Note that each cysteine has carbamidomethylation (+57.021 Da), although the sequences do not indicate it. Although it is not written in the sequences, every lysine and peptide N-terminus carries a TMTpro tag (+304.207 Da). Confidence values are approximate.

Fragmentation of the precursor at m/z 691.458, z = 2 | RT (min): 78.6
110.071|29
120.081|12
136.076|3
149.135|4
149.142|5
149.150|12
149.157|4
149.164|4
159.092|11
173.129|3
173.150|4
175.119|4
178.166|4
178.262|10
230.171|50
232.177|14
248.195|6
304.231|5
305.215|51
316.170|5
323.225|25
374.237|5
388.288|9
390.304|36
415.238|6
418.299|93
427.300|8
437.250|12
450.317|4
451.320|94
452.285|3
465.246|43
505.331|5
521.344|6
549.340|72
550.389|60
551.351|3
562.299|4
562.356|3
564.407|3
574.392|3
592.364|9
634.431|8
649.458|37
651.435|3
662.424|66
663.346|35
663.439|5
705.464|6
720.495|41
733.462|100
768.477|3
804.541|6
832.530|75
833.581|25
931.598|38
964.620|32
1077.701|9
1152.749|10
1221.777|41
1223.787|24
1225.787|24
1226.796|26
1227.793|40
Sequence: LMLAVVK 0.99
Modified residues: only the fixed ones | Chemical formula: C52[13C]14H118N10[15N]4O14S | Calculated mass: 1380.9024 Da | Explained intensity: 61% | Neutral mass: 1380.901 Da | Residues whose order the peaks leave open: none
Explained peaks: 451.320 y1, 550.389 y2, 649.458 y3, 720.495 y4, 833.581 y5, 964.620 y6, 418.299 b1, 549.340 b2, 662.424 b3, 733.462 b4, 832.530 b5, 931.598 b6, 390.304 a1, 521.344 a2, 634.431 a3, 705.464 a4, 316.170 MLA internal, 415.238 MLAV internal, 305.215 tag ion

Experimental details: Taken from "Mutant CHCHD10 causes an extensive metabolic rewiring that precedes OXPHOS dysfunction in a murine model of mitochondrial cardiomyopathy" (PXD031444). organism=Mus musculus. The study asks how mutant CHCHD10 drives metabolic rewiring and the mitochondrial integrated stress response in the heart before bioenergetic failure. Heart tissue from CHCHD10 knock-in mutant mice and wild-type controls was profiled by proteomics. Experimental condition: material: heart. Peptides were produced with trypsin as the protease. Instrument = Orbitrap Fusion Lumos; fragmentation = HCD.